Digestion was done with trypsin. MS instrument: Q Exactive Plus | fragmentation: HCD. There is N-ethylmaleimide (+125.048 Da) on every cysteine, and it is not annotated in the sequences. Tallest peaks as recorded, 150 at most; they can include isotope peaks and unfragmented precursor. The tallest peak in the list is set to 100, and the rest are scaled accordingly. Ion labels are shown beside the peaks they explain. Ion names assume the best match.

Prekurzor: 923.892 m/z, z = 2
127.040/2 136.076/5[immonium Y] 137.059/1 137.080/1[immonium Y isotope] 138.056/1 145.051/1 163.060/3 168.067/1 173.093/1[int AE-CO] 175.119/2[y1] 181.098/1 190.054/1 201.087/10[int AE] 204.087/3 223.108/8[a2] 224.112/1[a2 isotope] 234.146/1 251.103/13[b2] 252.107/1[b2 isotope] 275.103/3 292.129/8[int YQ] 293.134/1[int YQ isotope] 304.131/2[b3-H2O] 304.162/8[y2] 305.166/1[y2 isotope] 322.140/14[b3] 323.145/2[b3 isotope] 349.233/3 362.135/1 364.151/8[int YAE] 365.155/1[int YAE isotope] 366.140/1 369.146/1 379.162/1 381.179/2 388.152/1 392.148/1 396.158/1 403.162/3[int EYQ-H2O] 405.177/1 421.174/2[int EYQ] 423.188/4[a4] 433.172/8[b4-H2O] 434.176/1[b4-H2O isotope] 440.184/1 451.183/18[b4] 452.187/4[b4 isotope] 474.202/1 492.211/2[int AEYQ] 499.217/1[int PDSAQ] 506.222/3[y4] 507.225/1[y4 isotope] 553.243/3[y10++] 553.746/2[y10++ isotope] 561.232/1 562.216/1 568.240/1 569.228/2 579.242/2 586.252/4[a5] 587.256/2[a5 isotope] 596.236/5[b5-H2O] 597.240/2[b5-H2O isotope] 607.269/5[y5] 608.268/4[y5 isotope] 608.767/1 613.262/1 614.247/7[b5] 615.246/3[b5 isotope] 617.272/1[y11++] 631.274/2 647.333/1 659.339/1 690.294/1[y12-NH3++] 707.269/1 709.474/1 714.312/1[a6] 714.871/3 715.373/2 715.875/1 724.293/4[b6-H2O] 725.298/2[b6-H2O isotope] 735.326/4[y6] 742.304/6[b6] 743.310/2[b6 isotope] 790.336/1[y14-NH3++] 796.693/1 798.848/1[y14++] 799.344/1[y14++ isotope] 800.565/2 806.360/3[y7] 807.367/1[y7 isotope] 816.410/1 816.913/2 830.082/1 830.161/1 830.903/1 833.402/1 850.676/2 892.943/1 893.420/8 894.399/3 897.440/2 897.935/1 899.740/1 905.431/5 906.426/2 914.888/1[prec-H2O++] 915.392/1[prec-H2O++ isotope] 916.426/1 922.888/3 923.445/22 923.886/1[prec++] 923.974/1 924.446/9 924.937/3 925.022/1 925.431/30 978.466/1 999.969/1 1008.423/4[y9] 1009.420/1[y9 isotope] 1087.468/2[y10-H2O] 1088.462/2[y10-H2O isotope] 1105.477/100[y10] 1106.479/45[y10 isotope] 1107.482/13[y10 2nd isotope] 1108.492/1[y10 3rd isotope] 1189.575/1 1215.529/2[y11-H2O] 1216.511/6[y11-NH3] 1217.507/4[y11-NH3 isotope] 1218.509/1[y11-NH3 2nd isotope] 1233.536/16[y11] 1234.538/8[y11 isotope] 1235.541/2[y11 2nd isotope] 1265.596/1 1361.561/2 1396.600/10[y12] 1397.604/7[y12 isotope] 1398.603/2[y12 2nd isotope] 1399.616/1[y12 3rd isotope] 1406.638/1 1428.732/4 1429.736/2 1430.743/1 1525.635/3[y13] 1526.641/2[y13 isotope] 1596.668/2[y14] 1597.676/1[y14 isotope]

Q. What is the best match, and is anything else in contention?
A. SYAEYQPDSAQTSDER [0.99]

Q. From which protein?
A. EG:63B12.7 protein (EG:63B12.7, O46087), residues 462 to 477 (not unique: other genes encoding it, 1).

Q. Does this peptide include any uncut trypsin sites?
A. The peptide contains none.

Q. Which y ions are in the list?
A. y1, y2, y4, y5, y6, y7, y9, y10, y11, y12, y13 and y14.

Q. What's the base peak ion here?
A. m/z 1105.477 is y10: the last 10 residues (PDSAQTSDER), charge 1+.